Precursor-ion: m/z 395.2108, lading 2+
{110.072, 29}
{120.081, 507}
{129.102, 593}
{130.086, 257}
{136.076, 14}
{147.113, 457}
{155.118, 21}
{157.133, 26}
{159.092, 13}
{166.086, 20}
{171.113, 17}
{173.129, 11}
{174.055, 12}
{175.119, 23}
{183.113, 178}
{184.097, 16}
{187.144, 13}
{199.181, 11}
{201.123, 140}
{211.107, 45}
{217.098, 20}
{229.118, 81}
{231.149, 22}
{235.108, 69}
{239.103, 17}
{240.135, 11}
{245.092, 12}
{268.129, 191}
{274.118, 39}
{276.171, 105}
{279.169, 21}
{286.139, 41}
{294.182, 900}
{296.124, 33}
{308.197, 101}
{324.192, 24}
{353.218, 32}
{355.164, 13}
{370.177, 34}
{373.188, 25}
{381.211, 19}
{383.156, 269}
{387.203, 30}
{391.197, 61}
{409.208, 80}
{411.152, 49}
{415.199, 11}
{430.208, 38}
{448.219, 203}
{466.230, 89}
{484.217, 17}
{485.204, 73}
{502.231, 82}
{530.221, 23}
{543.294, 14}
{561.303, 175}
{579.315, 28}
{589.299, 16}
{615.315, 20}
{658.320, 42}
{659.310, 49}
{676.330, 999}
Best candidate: LDLGD[Dehydrated]FK - 80%; something unlisted - 20%
Ions assigned: 676.330: y6 | 294.182: y2 | 129.102: y1-H2O | 120.081: F immonium | 147.113: y1 | 383.156: int DLGD[Dehydrated] | 130.086: y1-NH3 | 448.219: y4 | 268.129: int LGD[Dehydrated] | 561.303: y5 | 201.123: a2 | 276.171: y2-H2O | 229.118: b2 | 391.197: y3 | 659.310: y6-NH3 | 211.107: b2-H2O | 658.320: y6-H2O | 286.139: int DLG | 430.208: y4-H2O | 373.188: y3-H2O | 324.192: b3-H2O | 217.098: int D[Dehydrated]F-CO | 381.211: b4-H2O | 171.113: int LG | 543.294: y5-H2O | 245.092: int D[Dehydrated]F | 415.199: int LGD[Dehydrated]F

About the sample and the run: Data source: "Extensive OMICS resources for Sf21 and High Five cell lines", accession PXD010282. Species listed for the study: Spodoptera frugiperda and Trichoplusia ni. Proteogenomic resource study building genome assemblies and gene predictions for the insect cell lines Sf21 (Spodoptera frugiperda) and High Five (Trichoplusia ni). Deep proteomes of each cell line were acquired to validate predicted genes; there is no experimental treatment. Experimental condition: strain: Sf21; material: cells; extract: tryptic peptides, high pH reversed-phase prefractionated; method: MaxQuant Andromeda peak list, HCD FTMS. Peptides were produced with trypsin as the protease. Peaks come from MaxQuant's processed lists, in which most multiply charged fragments are given as 1+.